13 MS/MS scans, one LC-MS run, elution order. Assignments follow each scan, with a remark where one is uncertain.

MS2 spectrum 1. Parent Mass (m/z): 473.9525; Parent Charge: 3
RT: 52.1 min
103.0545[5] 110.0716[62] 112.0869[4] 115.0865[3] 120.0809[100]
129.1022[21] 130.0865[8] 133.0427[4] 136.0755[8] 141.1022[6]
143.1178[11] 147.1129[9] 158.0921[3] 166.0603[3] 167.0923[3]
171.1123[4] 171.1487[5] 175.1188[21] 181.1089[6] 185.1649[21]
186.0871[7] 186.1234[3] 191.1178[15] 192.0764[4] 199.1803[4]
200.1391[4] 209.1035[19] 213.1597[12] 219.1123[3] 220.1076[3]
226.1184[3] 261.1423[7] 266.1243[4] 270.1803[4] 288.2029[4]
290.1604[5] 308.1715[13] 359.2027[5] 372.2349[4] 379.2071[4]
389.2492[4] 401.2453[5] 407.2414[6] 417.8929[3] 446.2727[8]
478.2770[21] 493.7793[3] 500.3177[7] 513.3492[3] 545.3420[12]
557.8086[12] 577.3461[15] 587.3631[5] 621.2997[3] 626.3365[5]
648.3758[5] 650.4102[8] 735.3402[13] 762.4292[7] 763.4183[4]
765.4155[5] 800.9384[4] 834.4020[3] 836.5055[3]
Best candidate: unidentified

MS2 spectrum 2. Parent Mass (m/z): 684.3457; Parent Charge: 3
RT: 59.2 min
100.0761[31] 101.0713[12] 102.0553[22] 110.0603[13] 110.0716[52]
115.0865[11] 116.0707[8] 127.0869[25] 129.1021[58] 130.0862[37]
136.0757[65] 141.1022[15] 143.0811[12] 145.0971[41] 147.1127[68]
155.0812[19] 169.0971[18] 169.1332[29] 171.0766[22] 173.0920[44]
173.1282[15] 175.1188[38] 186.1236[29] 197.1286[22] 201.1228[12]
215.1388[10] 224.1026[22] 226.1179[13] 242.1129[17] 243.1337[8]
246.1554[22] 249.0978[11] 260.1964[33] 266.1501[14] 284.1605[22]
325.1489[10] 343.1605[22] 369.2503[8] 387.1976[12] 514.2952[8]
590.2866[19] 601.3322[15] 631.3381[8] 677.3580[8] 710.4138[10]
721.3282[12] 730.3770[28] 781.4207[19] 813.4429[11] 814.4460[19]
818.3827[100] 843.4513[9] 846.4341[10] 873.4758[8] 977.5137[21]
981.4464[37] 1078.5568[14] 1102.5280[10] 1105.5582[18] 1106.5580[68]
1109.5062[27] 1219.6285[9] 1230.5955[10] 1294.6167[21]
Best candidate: ATSTPVSIK[Carbamidomethyl]QYPMSQEAR (confidence 0.75)
Fragment assignments: 175.1188 is y1 +R, 246.1554 is y2 +A, 590.2866 is y5 +SQE, 721.3282 is y6 +M, 818.3827 is y7 +P, 981.4464 is y8 +Y, 1109.5062 is y9 +Q, 1294.6167 is y10 +K[Carbamidomethyl], 173.0920 is b2 +AT, 155.0812 is b2-H2O, 242.1129 is b3-H2O, 343.1605 is b4-H2O, 145.0971 is a2, 266.1501 is PVS-H2O internal, 284.1605 is PVS internal, 514.2952 is SIK[Carbamidomethyl]Q internal, 710.4138 is PVSIK[Carbamidomethyl]Q internal, 101.0713 is Q immonium, 102.0553 is E immonium, 136.0757 is Y immonium

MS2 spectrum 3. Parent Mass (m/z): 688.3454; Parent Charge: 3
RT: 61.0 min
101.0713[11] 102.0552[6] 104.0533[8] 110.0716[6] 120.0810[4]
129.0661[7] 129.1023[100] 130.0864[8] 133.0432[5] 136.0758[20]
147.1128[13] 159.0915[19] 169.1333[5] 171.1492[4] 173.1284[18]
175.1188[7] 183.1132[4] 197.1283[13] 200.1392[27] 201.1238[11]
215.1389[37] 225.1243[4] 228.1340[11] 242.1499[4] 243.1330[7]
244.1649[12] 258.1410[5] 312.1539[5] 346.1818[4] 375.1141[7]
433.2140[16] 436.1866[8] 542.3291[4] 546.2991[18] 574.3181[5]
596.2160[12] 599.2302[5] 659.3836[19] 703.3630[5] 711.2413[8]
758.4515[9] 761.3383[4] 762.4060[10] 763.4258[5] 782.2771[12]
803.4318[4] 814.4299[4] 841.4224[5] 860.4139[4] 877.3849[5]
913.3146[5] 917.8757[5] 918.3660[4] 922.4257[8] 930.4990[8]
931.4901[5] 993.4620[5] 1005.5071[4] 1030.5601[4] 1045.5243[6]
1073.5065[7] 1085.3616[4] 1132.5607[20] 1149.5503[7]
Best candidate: VQRSPGSESQGWGYGLQPK isolated at M+2 (confidence 0.90)
Backbone bonds with an ion: 7 of 18; Stretches of unproven order: V1-Q2, R3-E8, S9-Q10, G11-W12, G13-Y14, G15-Q17
Fragment assignments: 147.1128 is y1 +K, 244.1649 is y2 +P, 542.3291 is y5 +GLQ, 762.4060 is y7 +GY, 1005.5071 is y9 +GW, 228.1340 is b2 +VQ, 841.4224 is b8, 129.1023 is y1-H2O, 130.0864 is y1-NH3, 200.1392 is a2, 101.0713 is Q immonium, 102.0552 is E immonium, 136.0758 is Y immonium, 159.0915 is W immonium

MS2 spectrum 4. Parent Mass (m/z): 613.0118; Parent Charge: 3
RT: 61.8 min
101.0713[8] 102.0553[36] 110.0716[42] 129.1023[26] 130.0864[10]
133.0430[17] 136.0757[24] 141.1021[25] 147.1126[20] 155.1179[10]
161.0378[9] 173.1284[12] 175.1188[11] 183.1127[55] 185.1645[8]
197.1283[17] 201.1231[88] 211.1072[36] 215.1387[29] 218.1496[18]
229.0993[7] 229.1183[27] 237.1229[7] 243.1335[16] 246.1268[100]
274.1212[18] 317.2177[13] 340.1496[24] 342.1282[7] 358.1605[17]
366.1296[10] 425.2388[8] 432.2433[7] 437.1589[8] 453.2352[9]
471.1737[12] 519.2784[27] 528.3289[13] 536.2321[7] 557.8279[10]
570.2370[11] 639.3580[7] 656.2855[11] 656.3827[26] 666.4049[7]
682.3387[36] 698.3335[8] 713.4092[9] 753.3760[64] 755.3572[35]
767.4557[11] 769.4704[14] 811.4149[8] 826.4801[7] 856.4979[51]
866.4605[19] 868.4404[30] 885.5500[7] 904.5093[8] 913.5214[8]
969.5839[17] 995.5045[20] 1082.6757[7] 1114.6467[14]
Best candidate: KPE[Carbamidomethyl]DEVLISIQQRPK (confidence 0.40) / K[Carbamidomethyl]PEDEVLISIQQRPK (confidence 0.10) / [Carbamidomethyl]-KPEDEVLISIQQRPK (confidence 0.10)
Fragment assignments, taking the likeliest candidate: 147.1126 is y1 +K, 528.3289 is y4 +QRP, 656.3827 is y5 +Q, 769.4704 is y6 +I, 856.4979 is y7 +S, 969.5839 is y8 +I, 1082.6757 is y9 +L, 713.4092 is y12++ +DEV, 656.2855 is b5, 755.3572 is b6 +V, 868.4404 is b7 +L, 129.1023 is y1-H2O, 130.0864 is y1-NH3, 639.3580 is y5-NH3, 101.0713 is Q immonium, 102.0553 is E immonium

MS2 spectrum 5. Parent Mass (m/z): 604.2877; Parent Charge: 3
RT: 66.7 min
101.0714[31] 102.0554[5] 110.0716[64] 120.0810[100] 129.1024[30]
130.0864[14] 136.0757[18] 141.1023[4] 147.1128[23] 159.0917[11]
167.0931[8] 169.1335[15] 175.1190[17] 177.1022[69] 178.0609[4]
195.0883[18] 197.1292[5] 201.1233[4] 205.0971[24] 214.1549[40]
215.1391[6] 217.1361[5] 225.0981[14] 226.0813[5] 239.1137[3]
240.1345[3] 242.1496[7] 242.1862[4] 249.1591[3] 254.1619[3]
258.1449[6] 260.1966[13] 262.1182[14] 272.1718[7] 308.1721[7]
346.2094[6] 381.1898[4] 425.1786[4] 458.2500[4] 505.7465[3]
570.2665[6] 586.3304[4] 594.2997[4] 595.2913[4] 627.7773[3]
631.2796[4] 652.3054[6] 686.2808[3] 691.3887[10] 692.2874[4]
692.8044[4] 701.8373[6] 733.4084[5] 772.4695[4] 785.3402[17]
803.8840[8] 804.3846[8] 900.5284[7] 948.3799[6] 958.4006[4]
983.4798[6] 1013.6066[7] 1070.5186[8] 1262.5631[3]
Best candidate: GFGFVSFERH[Carbamidomethyl]EDAQK (confidence 0.35) / GFGFVSFE[Carbamidomethyl]RHEDAQK (confidence 0.15) / GFGFVSFERHE[Carbamidomethyl]DAQK (confidence 0.15) / GFGFVSFERHED[Carbamidomethyl]AQK (confidence 0.10)
Fragment assignments, taking the likeliest candidate: 147.1128 is y1 +K, 346.2094 is y3 +AQ, 652.3054 is y10++, 701.8373 is y11++ +V, 803.8840 is y13++ +GF, 205.0971 is b2 +GF, 262.1182 is b3 +G, 595.2913 is b6 +FVS, 129.1024 is y1-H2O, 130.0864 is y1-NH3, 258.1449 is y2-NH3, 177.1022 is a2, 101.0714 is Q immonium, 102.0554 is E immonium, 110.0716 is H immonium, 120.0810 is F immonium, 804.3846 is y13++ iso1

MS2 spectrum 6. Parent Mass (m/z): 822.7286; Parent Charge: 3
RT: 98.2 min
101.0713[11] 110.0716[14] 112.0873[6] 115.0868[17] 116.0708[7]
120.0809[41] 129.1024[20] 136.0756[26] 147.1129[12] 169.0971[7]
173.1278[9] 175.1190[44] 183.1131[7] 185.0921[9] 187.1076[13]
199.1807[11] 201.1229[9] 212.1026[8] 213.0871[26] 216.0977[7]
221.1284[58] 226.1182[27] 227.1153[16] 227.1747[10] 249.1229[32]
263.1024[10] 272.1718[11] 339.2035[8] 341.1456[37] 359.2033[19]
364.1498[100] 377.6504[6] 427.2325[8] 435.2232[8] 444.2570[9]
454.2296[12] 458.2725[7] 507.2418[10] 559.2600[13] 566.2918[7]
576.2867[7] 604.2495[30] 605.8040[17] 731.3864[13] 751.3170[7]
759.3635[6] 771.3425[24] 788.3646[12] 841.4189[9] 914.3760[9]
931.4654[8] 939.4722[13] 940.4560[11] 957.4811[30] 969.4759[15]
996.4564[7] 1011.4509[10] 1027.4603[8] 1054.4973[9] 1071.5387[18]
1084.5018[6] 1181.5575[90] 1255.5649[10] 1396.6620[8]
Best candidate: SRMNDFYILDRDSFFNPATR isolated at M+1 (confidence 0.90)
Backbone bonds with an ion: 9 of 19; Stretches of unproven order: S1-D5, L9-D10, S13-N16, P17-T19
Fragment assignments: 175.1190 is y1 +R, 444.2570 is y4 +PAT, 939.4722 is y8, 1054.4973 is y9 +D, 605.8040 is y10++ +R, 931.4654 is y15++, 604.2495 is b5, 751.3170 is b6 +F, 914.3760 is b7 +Y, 1027.4603 is b8 +I, 1255.5649 is b10 +LD, 1011.4509 is b16++, 427.2325 is y4-NH3, 227.1153 is b2-NH3, 112.0873 is R-NH3 immonium, 120.0809 is F immonium, 136.0756 is Y immonium

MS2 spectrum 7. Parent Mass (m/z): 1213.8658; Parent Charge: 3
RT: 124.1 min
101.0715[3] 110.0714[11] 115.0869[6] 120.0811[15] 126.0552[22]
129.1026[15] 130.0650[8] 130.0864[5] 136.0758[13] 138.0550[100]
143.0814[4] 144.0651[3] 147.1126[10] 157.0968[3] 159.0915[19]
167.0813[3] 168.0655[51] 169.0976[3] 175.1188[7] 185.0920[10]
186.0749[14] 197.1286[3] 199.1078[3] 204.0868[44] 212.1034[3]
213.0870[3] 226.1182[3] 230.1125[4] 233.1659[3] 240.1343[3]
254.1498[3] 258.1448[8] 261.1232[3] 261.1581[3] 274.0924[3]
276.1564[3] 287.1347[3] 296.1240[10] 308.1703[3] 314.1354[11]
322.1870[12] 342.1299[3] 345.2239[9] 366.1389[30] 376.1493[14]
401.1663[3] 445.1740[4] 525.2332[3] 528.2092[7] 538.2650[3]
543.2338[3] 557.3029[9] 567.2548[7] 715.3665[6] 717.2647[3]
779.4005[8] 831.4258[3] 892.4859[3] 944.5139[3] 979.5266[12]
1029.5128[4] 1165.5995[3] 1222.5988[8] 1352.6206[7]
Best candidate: AASPSEMTC[Carbamidomethyl]PPGWEWEDDAWIYDINRAVDEK isolated at M+1 (confidence 0.90)
Backbone bonds with an ion: 9 of 30; Stretches of unproven order: P4-E6, M7-C9, P10-I21, Y22-D23, N25-D29
Fragment assignments: 147.1126 is y1 +K, 276.1564 is y2 +E, 831.4258 is y7, 944.5139 is y8 +I, 1222.5988 is y10 +YD, 1352.6206 is y22++, 143.0814 is b2 +AA, 230.1125 is b3 +S, 543.2338 is b6 +PSE, 129.1026 is y1-H2O, 130.0864 is y1-NH3, 258.1448 is y2-H2O, 212.1034 is b3-H2O, 525.2332 is b6-H2O, 115.0869 is a2, 136.0758 is Y immonium, 159.0915 is W immonium

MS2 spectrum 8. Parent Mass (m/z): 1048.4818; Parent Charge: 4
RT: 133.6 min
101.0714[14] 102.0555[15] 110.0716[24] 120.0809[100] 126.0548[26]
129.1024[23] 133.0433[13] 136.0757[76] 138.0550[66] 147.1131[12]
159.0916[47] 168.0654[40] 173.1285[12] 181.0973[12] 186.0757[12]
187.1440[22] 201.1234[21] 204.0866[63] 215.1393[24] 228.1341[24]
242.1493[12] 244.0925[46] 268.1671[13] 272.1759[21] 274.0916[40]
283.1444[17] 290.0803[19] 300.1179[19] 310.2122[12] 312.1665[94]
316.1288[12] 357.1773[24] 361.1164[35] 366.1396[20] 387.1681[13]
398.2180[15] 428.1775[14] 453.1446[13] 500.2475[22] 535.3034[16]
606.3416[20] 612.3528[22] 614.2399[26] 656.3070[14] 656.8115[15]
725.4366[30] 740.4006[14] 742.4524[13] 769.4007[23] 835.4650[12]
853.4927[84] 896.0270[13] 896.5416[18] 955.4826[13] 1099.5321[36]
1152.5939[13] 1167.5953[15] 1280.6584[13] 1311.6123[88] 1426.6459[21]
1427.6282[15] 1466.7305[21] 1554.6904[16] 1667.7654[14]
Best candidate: LTIFHLQPSDQGEFYC[Carbamidomethyl]EAAEWIQDPDGSWYAMTRK isolated at M+1 (confidence 0.99)
Backbone bonds with an ion: 17 of 34; Stretches of unproven order: L1-T2, I3-H5, P8-D10, G12-E13, F14-W21, P25-D26, G27-S28, M32-R34
Fragment assignments: 147.1131 is y1 +K, 535.3034 is y4 +MTR, 606.3416 is y5 +A, 769.4007 is y6 +Y, 955.4826 is y7 +W, 1099.5321 is y9 +GS, 1311.6123 is y11 +PD, 656.3070 is y11++, 1426.6459 is y12 +D, 1554.6904 is y13 +Q, 1667.7654 is y14 +I, 215.1393 is b2 +LT, 612.3528 is b5 +IFH, 725.4366 is b6 +L, 853.4927 is b7 +Q, 1152.5939 is b10 +PSD, 1280.6584 is b11 +Q, 1466.7305 is b13 +GE, 129.1024 is y1-H2O, 310.2122 is b3-H2O, 187.1440 is a2, 242.1493 is LQ internal, 244.0925 is DQ internal, 290.0803 is C[Carbamidomethyl]E internal, 300.1179 is PSD internal, 316.1288 is EW internal, 357.1773 is IQD internal, 361.1164 is C[Carbamidomethyl]EA internal, 387.1681 is AEW internal, 398.2180 is IFH internal, 428.1775 is QPSD internal, 453.1446 is YC[Carbamidomethyl]E internal, 500.2475 is AEWI internal, 614.2399 is PSDQGE internal, 101.0714 is Q immonium, 102.0555 is E immonium, 110.0716 is H immonium, 120.0809 is F immonium, 133.0433 is C(cam) immonium, 136.0757 is Y immonium, 159.0916 is W immonium, 656.8115 is y11++ iso1

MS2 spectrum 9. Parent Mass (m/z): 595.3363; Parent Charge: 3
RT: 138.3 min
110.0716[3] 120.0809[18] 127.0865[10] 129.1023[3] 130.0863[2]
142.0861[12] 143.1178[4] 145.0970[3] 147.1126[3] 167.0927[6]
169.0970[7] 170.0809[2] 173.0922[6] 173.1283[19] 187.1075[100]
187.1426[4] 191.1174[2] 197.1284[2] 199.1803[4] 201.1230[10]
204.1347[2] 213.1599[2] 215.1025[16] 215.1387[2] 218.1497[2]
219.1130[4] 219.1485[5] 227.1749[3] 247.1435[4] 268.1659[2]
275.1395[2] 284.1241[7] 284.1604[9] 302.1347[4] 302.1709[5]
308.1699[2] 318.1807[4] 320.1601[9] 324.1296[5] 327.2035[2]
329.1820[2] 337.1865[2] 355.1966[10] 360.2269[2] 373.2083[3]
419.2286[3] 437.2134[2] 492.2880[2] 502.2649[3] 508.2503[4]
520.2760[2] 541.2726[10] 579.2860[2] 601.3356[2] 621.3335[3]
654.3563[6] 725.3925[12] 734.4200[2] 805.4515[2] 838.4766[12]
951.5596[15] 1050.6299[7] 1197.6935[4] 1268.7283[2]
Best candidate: DVSLTAFVLIALH[Carbamidomethyl]EAK (confidence 0.70) / DVSLTAFVLIALHE[Carbamidomethyl]AK (confidence 0.05)
Fragment assignments, taking the likeliest candidate: 147.1126 is y1 +K, 218.1497 is y2 +A, 541.2726 is y4 +H[Carbamidomethyl]E, 654.3563 is y5 +L, 725.3925 is y6 +A, 838.4766 is y7 +I, 951.5596 is y8 +L, 1050.6299 is y9 +V, 1197.6935 is y10 +F, 1268.7283 is y11 +A, 215.1025 is b2 +DV, 302.1347 is b3 +S, 129.1023 is y1-H2O, 130.0863 is y1-NH3, 201.1230 is y2-NH3, 329.1820 is y3-H2O, 284.1241 is b3-H2O, 187.1075 is a2, 145.0970 is TA-CO internal, 173.0922 is TA internal, 187.1426 is LT-CO internal, 191.1174 is AF-CO internal, 197.1284 is LT-H2O internal, 199.1803 is LI-CO internal, 213.1599 is VL internal, 215.1387 is LT internal, 219.1130 is AF internal, 219.1485 is FV-CO internal, 227.1749 is LI internal, 247.1435 is FV internal, 284.1604 is SLT-H2O internal, 302.1709 is SLT internal, 308.1699 is LH[Carbamidomethyl] internal, 318.1807 is AFV internal, 320.1601 is TAF internal, 324.1296 is H[Carbamidomethyl]E internal, 360.2269 is FVL internal, 373.2083 is SLTA internal, 419.2286 is TAFV internal, 437.2134 is LH[Carbamidomethyl]E internal, 508.2503 is ALH[Carbamidomethyl]E internal, 110.0716 is H immonium, 120.0809 is F immonium

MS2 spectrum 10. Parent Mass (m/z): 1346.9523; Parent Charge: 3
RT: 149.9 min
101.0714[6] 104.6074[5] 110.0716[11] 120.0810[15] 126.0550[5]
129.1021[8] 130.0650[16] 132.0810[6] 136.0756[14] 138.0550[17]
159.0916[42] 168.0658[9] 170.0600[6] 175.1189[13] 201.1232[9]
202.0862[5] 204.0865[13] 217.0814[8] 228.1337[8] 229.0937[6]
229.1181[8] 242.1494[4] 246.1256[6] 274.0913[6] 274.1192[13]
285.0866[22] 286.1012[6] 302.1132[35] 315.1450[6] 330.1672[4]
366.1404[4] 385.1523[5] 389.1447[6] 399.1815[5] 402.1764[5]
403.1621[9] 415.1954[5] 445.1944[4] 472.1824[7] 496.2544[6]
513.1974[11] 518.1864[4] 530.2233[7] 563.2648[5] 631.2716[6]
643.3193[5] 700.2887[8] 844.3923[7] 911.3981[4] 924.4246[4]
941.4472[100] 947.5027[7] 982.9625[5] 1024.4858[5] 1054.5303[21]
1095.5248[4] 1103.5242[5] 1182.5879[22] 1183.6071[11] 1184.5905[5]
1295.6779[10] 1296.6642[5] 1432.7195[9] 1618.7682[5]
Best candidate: LDVDTC[Carbamidomethyl]WQC[Carbamidomethyl]LEYYAGLAASMAGEHIQLPGGSFGYTR isolated at M+2 (confidence 0.90)
Backbone bonds with an ion: 10 of 35; Stretches of unproven order: L1-D2, V3-E23, G29-S31, G33-T35
Fragment assignments: 175.1189 is y1 +R, 496.2544 is y4 +GYT, 643.3193 is y5 +F, 844.3923 is y8 +GGS, 941.4472 is y9 +P, 1054.5303 is y10 +L, 1182.5879 is y11 +Q, 1295.6779 is y12 +I, 1432.7195 is y13 +H, 229.1181 is b2 +LD, 924.4246 is y9-NH3, 201.1232 is a2, 217.0814 is DT internal, 242.1494 is IQ internal, 246.1256 is C[Carbamidomethyl]L-CO internal, 274.1192 is C[Carbamidomethyl]L internal, 315.1450 is WQ internal, 385.1523 is C[Carbamidomethyl]LE-H2O internal, 403.1621 is C[Carbamidomethyl]LE internal, 101.0714 is Q immonium, 110.0716 is H immonium, 120.0810 is F immonium, 136.0756 is Y immonium, 159.0916 is W immonium

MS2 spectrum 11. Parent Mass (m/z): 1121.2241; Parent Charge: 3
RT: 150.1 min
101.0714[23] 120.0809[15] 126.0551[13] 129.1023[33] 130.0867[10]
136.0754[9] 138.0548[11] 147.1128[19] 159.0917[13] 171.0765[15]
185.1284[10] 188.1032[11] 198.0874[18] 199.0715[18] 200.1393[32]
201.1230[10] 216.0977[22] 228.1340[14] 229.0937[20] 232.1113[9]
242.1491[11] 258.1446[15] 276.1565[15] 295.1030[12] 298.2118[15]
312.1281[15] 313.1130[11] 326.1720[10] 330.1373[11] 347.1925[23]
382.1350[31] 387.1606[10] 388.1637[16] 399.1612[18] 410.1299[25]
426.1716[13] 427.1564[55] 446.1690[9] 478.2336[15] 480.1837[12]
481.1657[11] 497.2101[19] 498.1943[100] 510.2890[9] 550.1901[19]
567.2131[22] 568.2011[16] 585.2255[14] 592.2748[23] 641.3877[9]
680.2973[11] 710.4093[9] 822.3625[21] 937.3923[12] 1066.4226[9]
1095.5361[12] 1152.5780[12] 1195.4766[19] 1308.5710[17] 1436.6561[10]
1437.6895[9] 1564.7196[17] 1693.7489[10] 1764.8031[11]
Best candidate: QSNNASLETLLALLQAEGAKIEEDTENMAEK isolated at M+1 (confidence 0.99)
Backbone bonds with an ion: 17 of 30; Stretches of unproven order: Q1-S2, N4-L11, A12-Q15, G18-A19, T25-E26
Fragment assignments: 147.1128 is y1 +K, 276.1565 is y2 +E, 347.1925 is y3 +A, 478.2336 is y4 +M, 592.2748 is y5 +N, 822.3625 is y7 +TE, 937.3923 is y8 +D, 1066.4226 is y9 +E, 1195.4766 is y10 +E, 1308.5710 is y11 +I, 1436.6561 is y12 +K, 1564.7196 is y14 +GA, 1693.7489 is y15 +E, 1764.8031 is y16 +A, 1095.5361 is y20++, 216.0977 is b2 +QS, 330.1373 is b3 +N, 129.1023 is y1-H2O, 130.0867 is y1-NH3, 258.1446 is y2-H2O, 198.0874 is b2-H2O, 199.0715 is b2-NH3, 312.1281 is b3-H2O, 313.1130 is b3-NH3, 426.1716 is b4-H2O, 427.1564 is b4-NH3, 497.2101 is b5-H2O, 498.1943 is b5-NH3, 585.2255 is b6-NH3, 101.0714 is a1, 188.1032 is a2, 185.1284 is LA internal, 200.1393 is AK internal, 201.1230 is SL internal, 229.0937 is NN internal, 242.1491 is LQ internal, 298.2118 is LLA internal, 387.1606 is SNNA internal, 446.1690 is ENMA internal

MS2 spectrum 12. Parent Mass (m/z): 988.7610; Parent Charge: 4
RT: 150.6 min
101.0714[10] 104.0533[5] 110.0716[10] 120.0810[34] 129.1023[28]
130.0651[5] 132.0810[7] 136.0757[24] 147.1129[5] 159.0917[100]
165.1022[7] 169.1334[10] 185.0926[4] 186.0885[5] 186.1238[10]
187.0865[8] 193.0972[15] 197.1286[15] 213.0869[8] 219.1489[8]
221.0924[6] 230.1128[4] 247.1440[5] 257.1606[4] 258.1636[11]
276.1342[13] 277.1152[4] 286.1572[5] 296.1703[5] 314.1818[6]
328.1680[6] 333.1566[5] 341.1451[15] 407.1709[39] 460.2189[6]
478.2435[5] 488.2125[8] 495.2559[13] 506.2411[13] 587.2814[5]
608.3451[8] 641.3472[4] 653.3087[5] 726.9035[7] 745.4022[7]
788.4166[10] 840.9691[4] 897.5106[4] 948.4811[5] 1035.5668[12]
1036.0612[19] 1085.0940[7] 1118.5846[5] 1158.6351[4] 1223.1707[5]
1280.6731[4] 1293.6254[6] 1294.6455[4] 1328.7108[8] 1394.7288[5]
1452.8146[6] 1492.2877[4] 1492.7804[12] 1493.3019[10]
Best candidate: GYWVFQGKPVMPDQFVFELLDSLHRLTHLGYQK isolated at M+3 (confidence 0.65) / GYWVFQGKPVMPDQ[Deamidated]FVFELLDSLHRLTHLGYQK isolated at M+2 (confidence 0.25) / GYWVFQ[Deamidated]GKPVMPDQFVFELLDSLHRLTHLGYQK isolated at M+2 (confidence 0.05)
Fragment assignments, taking the likeliest candidate: 147.1129 is y1 +K, 495.2559 is y4 +GYQ, 608.3451 is y5 +L, 745.4022 is y6 +H, 1452.8146 is y12, 726.9035 is y12++, 840.9691 is y14++ +LD, 897.5106 is y15++ +L, 1035.5668 is y17++ +FE, 1085.0940 is y18++ +V, 1158.6351 is y19++ +F, 1328.7108 is y22++ +PDQ, 1492.2877 is y25++ +PVM, 221.0924 is b2 +GY, 407.1709 is b3 +W, 506.2411 is b4 +V, 653.3087 is b5 +F, 1293.6254 is b11, 129.1023 is y1-H2O, 257.1606 is y2-H2O, 948.4811 is b8-H2O, 193.0972 is a2, 478.2435 is a4, 169.1334 is PV-CO internal, 185.0926 is PD-CO internal, 186.0885 is QG internal, 186.1238 is GK internal, 197.1286 is PV internal, 213.0869 is PD internal, 219.1489 is VF-CO internal, 247.1440 is VF internal, 276.1342 is FQ internal, 286.1572 is WV internal, 314.1818 is QGK internal, 328.1680 is PVM internal, 333.1566 is FQG internal, 341.1451 is PDQ internal, 488.2125 is PDQF internal, 587.2814 is PDQFV internal, 101.0714 is Q immonium, 104.0533 is M immonium, 110.0716 is H immonium, 120.0810 is F immonium, 136.0757 is Y immonium, 159.0917 is W immonium, 1036.0612 is y17++ iso1, 1492.7804 is y25++ iso1

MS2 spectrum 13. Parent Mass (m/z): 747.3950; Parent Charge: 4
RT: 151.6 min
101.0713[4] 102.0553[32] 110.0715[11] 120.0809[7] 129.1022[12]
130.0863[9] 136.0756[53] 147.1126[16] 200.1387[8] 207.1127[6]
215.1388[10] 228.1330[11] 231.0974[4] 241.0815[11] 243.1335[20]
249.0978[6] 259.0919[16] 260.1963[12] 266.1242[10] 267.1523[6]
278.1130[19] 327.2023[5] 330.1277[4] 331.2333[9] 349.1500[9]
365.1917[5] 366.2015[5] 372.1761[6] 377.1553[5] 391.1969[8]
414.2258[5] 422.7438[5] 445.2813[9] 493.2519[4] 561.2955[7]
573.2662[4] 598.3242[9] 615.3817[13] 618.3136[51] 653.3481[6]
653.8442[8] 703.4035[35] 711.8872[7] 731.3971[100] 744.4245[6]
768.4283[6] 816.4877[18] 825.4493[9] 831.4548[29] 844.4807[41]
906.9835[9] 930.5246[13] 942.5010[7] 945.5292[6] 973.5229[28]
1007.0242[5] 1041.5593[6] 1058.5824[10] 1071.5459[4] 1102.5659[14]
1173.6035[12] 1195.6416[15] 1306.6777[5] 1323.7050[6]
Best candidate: RAWFGLLEEAYNLVQHQVSEGLNALK isolated at M+1 (confidence 0.99)
Backbone bonds with an ion: 21 of 25; Stretches of unproven order: R1-W3, G21-N23
Fragment assignments: 147.1126 is y1 +K, 260.1963 is y2 +L, 331.2333 is y3 +A, 615.3817 is y6 +GLN, 744.4245 is y7 +E, 831.4548 is y8 +S, 930.5246 is y9 +V, 1058.5824 is y10 +Q, 1195.6416 is y11 +H, 598.3242 is y11++, 1323.7050 is y12 +Q, 711.8872 is y13++ +V, 768.4283 is y14++ +L, 825.4493 is y15++ +N, 906.9835 is y16++ +Y, 942.5010 is y17++ +A, 1007.0242 is y18++ +E, 1071.5459 is y19++ +E, 414.2258 is b3 +RAW, 561.2955 is b4 +F, 618.3136 is b5 +G, 731.3971 is b6 +L, 366.2015 is b6++, 844.4807 is b7 +L, 422.7438 is b7++, 973.5229 is b8 +E, 1102.5659 is b9 +E, 1173.6035 is b10 +A, 129.1022 is y1-H2O, 130.0863 is y1-NH3, 1041.5593 is y10-NH3, 1306.6777 is y12-NH3, 653.3481 is y12-H2O++, 653.8442 is y12-NH3++, 703.4035 is a6, 816.4877 is a7, 945.5292 is a8, 200.1387 is NL-CO internal, 215.1388 is LE-CO internal, 228.1330 is NL internal, 231.0974 is EE-CO internal, 241.0815 is EE-H2O internal, 243.1335 is LE internal, 259.0919 is EE internal, 266.1242 is QH internal, 278.1130 is YN internal, 327.2023 is NLV internal, 330.1277 is EEA internal, 349.1500 is AYN internal, 365.1917 is VQH internal, 372.1761 is LEE internal, 391.1969 is YNL internal, 493.2519 is VQHQ internal, 101.0713 is Q immonium, 102.0553 is E immonium, 110.0715 is H immonium, 120.0809 is F immonium, 136.0756 is Y immonium

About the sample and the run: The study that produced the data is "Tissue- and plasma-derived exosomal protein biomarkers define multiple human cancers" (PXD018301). The study's record names Homo sapiens and Mus musculus. Recorded for this sample: strain: Pan02 (pancreatic cancer cell line); material: exosomes from cell culture supernatant; extract: sequential ultracentrifugation, tryptic digest. Peptides were produced with trypsin as the protease. Fragmented by HCD.